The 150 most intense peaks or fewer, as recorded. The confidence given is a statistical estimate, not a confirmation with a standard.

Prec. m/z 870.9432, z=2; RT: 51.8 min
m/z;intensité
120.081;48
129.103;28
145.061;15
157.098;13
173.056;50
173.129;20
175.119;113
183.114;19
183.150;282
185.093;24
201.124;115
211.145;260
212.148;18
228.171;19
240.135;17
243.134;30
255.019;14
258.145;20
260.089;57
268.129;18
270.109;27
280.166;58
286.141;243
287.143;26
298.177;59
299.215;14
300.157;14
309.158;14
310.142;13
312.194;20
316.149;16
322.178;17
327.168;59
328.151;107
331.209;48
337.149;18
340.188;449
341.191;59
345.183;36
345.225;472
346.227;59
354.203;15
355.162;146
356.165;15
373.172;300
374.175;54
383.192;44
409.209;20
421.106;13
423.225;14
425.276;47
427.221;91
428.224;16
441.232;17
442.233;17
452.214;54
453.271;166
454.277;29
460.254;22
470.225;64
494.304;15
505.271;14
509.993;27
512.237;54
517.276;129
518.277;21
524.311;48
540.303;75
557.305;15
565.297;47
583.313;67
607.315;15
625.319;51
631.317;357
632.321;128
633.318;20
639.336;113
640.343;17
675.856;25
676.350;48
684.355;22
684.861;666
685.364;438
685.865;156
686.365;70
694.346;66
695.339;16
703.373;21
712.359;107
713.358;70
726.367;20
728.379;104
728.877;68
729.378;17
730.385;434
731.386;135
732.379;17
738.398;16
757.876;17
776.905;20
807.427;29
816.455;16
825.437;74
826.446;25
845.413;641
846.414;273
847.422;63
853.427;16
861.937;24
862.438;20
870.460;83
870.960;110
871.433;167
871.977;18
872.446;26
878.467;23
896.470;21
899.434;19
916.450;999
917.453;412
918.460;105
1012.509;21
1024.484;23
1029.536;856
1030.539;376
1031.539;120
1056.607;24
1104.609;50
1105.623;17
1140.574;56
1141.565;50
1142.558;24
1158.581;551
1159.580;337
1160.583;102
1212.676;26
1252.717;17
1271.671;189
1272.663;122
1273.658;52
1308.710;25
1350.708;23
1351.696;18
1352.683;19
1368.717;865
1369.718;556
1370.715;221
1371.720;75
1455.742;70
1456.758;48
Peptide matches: {"GDLSPLELADVNGDGLR": 0.99}
PTMs: none
Error: +1.6 ppm
Explained intensity: 88%
Bond coverage: 14 of 16
Protein match: Protein FAM234B (FAM234B, A2RU67)
Location: 146-162
Measured neutral mass: 1739.872 Da
Order not shown by the fragments: G1-D2, G15-L16
Peaks accounted for: y(9) = 916.450, y(13) = 1368.717, y(10) = 1029.536, y(13)^2 = 684.861, y(8) = 845.413, y(13) isotope = 1369.718, y(11) = 1158.581, y(3) = 345.225, internal PLE = 340.188, y(13)^2 isotope = 685.364, y(7) = 730.385, y(9) isotope = 917.453, y(10) isotope = 1030.539, y(6) = 631.317, y(11) isotope = 1159.580, b(4) = 373.172, internal PL-28 = 183.150, y(8) isotope = 846.414, internal PL = 211.145, b(3) = 286.141, y(13) 2nd isotope = 1370.715, y(12) = 1271.671, internal PLEL = 453.271, y(13)^2 2nd isotope = 685.865, b(4)-18 = 355.162, y(7) isotope = 731.386, y(5) = 517.276, y(6) isotope = 632.321, y(12) isotope = 1272.663, y(10) 2nd isotope = 1031.539, internal LS = 201.124, y(1) = 175.119, internal PLELAD = 639.336, b(7) = 712.359, y(9) 2nd isotope = 918.460, y(14)^2 = 728.379, y(11) 2nd isotope = 1160.583, internal SPLE = 427.221, y(13) 3rd isotope = 1371.720, b(8) = 825.437, y(14) = 1455.742, y(13)^2 3rd isotope = 686.365, b(7) isotope = 713.358, y(14)^2 isotope = 728.877, b(6) = 583.313, b(7)-18 = 694.346, b(5) = 470.225, y(8) 2nd isotope = 847.422, internal PLE isotope = 341.191, internal LSP = 298.177, y(3) isotope = 346.227, internal LSP-18 = 280.166, y(11)-18 = 1140.574, b(4) isotope = 374.175, b(5)-18 = 452.214, y(12) 2nd isotope = 1273.658, b(2) = 173.056, y(14) isotope = 1456.758, internal PLELA = 524.311, y(13)-17^2 = 676.350, b(6)-18 = 565.297, internal LE = 243.134, b(8)-18 = 807.427, internal PLEL isotope = 454.277, b(3) isotope = 287.143, y(13)-18^2 = 675.856, b(8) isotope = 826.446, prec-18^2 = 861.937, internal SP = 185.093, b(9)-18 = 878.467, y(13)-18 = 1350.708, y(4) = 460.254, a(7) = 684.355, y(10)-17 = 1012.509, b(9) = 896.470, y(5) isotope = 518.277, internal LS-28 = 173.129, a(3) = 258.145, y(6) 2nd isotope = 633.318, prec-18^2 isotope = 862.438, internal LS-18 = 183.114, b(3)-18 = 268.129, internal PL isotope = 212.148, internal PLELAD isotope = 640.343, internal PLE-18 = 322.178, y(14)^2 2nd isotope = 729.378, a(5) = 442.233, internal DLS = 316.149, internal SPLE isotope = 428.224, a(2) = 145.061, b(4)-18 isotope = 356.165, internal LAD = 300.157, internal SP-28 = 157.098

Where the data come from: The material is from Homo sapiens. Fragmentation = HCD.